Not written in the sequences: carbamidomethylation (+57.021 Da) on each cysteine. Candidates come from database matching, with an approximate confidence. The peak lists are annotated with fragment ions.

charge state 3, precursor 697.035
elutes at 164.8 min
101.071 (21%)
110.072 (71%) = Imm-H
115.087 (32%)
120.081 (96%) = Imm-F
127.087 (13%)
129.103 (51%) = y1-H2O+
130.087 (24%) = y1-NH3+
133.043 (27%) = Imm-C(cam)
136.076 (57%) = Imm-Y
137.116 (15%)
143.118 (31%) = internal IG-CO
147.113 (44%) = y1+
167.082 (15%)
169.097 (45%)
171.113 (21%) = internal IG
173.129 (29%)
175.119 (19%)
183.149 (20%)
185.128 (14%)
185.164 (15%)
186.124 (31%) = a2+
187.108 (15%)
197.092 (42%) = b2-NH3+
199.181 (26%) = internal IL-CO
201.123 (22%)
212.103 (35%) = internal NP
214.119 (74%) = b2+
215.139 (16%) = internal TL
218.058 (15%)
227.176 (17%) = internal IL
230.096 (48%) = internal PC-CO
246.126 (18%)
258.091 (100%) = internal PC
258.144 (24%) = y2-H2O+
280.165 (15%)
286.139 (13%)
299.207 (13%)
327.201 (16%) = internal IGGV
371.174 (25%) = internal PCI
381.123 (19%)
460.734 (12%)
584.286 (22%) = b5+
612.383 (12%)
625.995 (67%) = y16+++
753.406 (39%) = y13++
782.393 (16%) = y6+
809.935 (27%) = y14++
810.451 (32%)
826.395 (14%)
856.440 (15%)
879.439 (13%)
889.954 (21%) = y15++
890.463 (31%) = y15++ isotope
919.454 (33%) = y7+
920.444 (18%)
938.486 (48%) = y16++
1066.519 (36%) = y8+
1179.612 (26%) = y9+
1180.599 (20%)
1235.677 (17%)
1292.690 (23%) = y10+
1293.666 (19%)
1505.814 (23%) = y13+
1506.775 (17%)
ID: VNPCIGGVILFHETLYQ[Deamidated]K, probability 99%
Modified residues: deamidation on Q17 | Elemental formula: C96H149N23O27S | Calculated monoisotopic mass: 2088.0714 Da | Matched intensity: 70% | From protein: Fructose-bisphosphate aldolase A (ALDOA, P04075) | Position in protein: 70-87 | Measured neutral mass: 2088.083 Da | Stretches of unproven order: V1-N2, G6-V8, E13-Q17

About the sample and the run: Species: Homo sapiens. Sample conditions: material: formalin-fixed paraffin-embedded tumor tissue; clinical group: diffuse large B-cell lymphoma; mixed: patient tumor and super-SILAC cell line standard; extract: tryptic peptides, strong anion exchange fractionation. The digesting enzyme was trypsin. The data were collected using HCD fragmentation.